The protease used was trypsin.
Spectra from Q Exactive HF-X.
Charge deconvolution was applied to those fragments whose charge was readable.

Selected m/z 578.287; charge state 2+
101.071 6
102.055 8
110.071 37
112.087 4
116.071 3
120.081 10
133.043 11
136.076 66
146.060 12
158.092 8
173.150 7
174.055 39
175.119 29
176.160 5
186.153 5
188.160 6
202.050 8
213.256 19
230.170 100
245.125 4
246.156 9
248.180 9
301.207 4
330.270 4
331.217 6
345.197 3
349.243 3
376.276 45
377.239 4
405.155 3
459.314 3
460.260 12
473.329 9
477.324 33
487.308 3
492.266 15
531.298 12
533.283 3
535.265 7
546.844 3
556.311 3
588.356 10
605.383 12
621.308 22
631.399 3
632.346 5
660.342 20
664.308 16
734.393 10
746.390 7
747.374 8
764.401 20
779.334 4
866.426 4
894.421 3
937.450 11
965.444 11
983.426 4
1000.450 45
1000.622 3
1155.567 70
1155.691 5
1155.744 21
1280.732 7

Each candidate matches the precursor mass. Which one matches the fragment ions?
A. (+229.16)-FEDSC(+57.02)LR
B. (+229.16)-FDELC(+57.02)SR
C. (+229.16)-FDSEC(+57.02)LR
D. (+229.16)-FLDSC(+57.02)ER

(+229.16)-FDELC(+57.02)SR (B).

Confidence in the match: high
What each peak is:
230.170: cleaved tag
1155.567: prec
175.119: y1
621.308: b3
664.308: y5
492.266: b2
133.043: C(cam) immonium
120.081: F immonium
734.393: b4
158.092: y1-NH3
102.055: E immonium
535.265: y4
377.239: b1
112.087: R-NH3 immonium
866.426: a5
245.125: y2-NH3
779.334: y6
405.155: y3-NH3
349.243: a1
894.421: b5